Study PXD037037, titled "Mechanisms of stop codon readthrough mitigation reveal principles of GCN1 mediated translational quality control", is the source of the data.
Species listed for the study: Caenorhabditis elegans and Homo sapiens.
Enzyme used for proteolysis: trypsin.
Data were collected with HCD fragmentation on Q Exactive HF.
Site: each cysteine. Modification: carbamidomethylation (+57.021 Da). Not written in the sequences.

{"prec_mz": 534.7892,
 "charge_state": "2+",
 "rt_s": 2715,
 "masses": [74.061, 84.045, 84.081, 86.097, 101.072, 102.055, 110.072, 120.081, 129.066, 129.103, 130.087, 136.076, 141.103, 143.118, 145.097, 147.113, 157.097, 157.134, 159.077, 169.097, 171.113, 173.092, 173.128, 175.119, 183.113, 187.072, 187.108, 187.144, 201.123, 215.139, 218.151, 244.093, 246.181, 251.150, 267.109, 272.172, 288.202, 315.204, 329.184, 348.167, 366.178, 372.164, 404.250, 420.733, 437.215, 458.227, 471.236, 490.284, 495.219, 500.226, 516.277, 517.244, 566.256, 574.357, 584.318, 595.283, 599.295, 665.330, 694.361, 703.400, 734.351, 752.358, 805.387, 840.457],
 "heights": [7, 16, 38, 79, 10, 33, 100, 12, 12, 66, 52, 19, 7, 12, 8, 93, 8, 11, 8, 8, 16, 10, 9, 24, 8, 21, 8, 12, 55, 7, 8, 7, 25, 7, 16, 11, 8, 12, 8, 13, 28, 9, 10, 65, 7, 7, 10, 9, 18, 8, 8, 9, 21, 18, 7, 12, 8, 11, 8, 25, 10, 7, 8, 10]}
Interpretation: DIHEAVSAVK, probability 99%
Modifications: none
Backbone bonds with an ion: 8 of 9
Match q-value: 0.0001
Protein match: Methylmalonyl-CoA epimerase, mitochondrial (mce-1, G5EEG4)
Position in protein: 115-124
Organism: Caenorhabditis elegans
Stretches of unproven order: D1-I2
Peaks accounted for: immonium E-H2O = 84.045, immonium K-NH3 = 84.081, immonium L/I = 86.097, immonium E = 102.055, immonium H = 110.072, y1-H2O = 129.103, y1-NH3 = 130.087, int(AV-CO) = 143.118, y1 = 147.113, int(SA) = 159.077, int(VS-H2O) = 169.097, int(AV) = 171.113, int(VS) = 187.108, a2 = 201.123, y2 = 246.181, int(IH) = 251.150, int(HE) = 267.109, int(AVSA) = 329.184, b3-H2O = 348.167, b3 = 366.178, y4 = 404.250, y8^2 = 420.733, int(HEAV) = 437.215, b4 = 495.219, b5 = 566.256, y6 = 574.357, b6 = 665.330, y7 = 703.400, b7-H2O = 734.351, b7 = 752.358, b8-H2O = 805.387, y8 = 840.457